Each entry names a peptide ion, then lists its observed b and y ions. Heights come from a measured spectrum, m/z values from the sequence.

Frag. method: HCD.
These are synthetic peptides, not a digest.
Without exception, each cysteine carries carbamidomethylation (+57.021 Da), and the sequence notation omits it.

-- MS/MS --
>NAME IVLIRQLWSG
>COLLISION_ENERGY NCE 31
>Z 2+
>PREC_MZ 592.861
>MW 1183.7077
#mz	intensity	Annotation
163.071	38	y2
213.160	57	b2
326.244	15	b3
349.151	11	y3
362.247	6	b6^2
511.829	7	b8^2
536.319	8	y9^2
555.345	8	b9^2
723.488	10	b6
746.394	20	y6
836.572	50	b7
859.478	29	y7
972.562	100	y8
1022.651	29	b8
1071.631	40	y9

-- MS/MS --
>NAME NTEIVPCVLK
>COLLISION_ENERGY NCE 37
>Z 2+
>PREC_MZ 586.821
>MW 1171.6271
#mz	intensity	Annotation
147.113	12	y1
216.098	38	b2
260.197	12	y2
308.678	3	y5^2
345.140	12	b3
359.265	10	y3
458.225	2	b4
519.296	7	y4
616.349	100	y5
715.417	24	y6
828.501	12	y7
957.544	7	y8

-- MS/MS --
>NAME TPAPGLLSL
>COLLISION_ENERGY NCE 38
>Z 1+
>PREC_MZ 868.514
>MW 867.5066
#mz	intensity	Annotation
132.102	3	y1
199.108	100	b2
219.134	42	y2
270.145	89	b3
332.218	14	y3
367.198	14	b4
424.219	33	b5
537.303	28	b6
599.376	86	y6
650.387	6	b7
670.413	6	y7

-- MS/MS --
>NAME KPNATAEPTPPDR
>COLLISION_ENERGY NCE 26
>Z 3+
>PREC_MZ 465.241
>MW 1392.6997
#mz	intensity	Annotation
175.119	7	y1
226.155	2	b2
242.629	52	y4^2
341.680	30	y6^2
356.685	4	b7^2
387.199	16	y3
405.211	6	b8^2
411.235	2	b4
455.735	8	b9^2
484.251	100	y4
512.283	5	b5
583.320	27	b6
585.299	9	y5
682.352	24	y6
712.362	77	b7
910.463	9	b9

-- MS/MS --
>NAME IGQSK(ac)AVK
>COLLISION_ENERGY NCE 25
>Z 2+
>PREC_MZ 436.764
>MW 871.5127
#mz	intensity	Annotation
147.113	10	y1
171.113	14	b2
246.181	3	y2
299.171	5	b3
317.218	4	y3
351.711	11	y6^2
380.222	2	y7^2
386.203	1	b4
487.324	4	y4
556.309	1	b5
574.356	26	y5
627.346	2	b6
702.414	25	y6
726.414	2	b7
759.436	100	y7

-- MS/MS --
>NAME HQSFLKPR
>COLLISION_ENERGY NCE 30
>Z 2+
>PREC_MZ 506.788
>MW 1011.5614
#mz	intensity	Annotation
175.119	18	y1
266.125	55	b2
272.172	14	y2
400.267	12	y3
438.259	16	y7^2
513.351	3	y4
660.419	11	y5
741.404	3	b6
747.451	100	y6
875.510	63	y7

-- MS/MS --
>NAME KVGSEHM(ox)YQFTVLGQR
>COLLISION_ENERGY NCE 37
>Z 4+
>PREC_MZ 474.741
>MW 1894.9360
#mz	intensity	Annotation
175.119	22	y1
228.171	3	b2
237.145	4	y4^2
303.178	5	y2
319.666	7	b6^2
360.199	84	y3
393.184	20	b7^2
473.283	100	y4
474.716	17	b8^2
475.227	9	b12^3
501.267	3	b5
538.745	29	b9^2
572.352	34	y5
612.279	6	b10^2
638.326	9	b6
662.803	2	b11^2
673.399	7	y6
884.428	4	y15^2
948.424	6	b8
1076.483	3	b9

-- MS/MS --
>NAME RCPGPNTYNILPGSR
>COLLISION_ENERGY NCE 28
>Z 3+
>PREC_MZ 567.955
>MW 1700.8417
#mz	intensity	Annotation
175.119	4	y1
208.616	14	y4^2
236.110	1	b4^2
265.158	4	y5^2
317.139	13	b2
319.172	4	y3
341.658	3	b6^2
392.182	26	b7^2
416.225	100	y4
471.213	12	b4
473.714	6	b8^2
529.309	60	y5
530.735	18	b9^2
567.799	8	y10^2
568.266	4	b5
587.277	29	b10^2
642.393	25	y6
643.819	5	b11^2
682.309	13	b6
693.362	2	y13^2
756.436	57	y7
783.357	28	b7
919.500	9	y8
946.420	8	b8
1020.547	2	y9
1060.463	18	b9
1134.590	1	y10
1173.547	7	b10
1286.631	3	b11